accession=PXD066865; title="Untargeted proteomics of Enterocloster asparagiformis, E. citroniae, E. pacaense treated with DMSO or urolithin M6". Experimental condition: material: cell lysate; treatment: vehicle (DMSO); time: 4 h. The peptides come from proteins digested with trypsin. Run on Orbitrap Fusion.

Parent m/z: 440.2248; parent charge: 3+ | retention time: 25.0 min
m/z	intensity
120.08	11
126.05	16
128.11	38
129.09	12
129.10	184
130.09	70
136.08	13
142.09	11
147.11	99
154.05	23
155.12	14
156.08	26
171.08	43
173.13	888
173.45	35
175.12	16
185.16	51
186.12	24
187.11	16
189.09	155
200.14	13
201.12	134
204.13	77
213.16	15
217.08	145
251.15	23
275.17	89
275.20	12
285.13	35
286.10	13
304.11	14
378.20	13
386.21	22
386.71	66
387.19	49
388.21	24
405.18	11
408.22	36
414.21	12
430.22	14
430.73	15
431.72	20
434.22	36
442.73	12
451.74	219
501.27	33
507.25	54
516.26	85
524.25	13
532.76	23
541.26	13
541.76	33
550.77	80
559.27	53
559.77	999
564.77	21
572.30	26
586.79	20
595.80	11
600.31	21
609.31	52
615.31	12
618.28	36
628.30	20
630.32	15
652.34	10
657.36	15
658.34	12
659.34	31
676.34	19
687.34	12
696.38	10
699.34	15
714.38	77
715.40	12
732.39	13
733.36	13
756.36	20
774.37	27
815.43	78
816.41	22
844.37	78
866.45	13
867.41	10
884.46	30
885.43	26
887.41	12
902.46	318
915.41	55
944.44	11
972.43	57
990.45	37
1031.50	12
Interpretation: TVSESTGRPEAGK [confident]
Chemical formula: C53H91N17O22 | Calculated monoisotopic mass: 1317.6525 Da | Precursor mass error: +0.1 ppm | Share of listed intensity explained: 75% | Backbone bonds with an ion: 11 of 12 | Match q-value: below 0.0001
Peak identities: 129.10 y1-H2O; 130.09 y1-NH3; 147.11 y1; 171.08 int(ST-H2O); 173.13 a2; 186.12 y2-H2O; 187.11 y2-NH3; 189.09 int(ST); 201.12 b2; 204.13 y2; 217.08 int(SE); 275.17 y3; 286.10 int(SES-H2O); 304.11 int(SES); 408.22 y8 2+; 434.22 precursor-H2O 3+; 442.73 y9-H2O 2+; 451.74 y9 2+; 501.27 y5; 507.25 y10-H2O 2+; 516.26 y10 2+; 550.77 y11-H2O 2+; 559.77 y11 2+; 600.31 y12-H2O 2+; 609.31 y12 2+; 657.36 y6; 696.38 y7-H2O; 714.38 y7; 815.43 y8; 884.46 y9-H2O; 885.43 y9-NH3; 902.46 y9; 1031.50 y10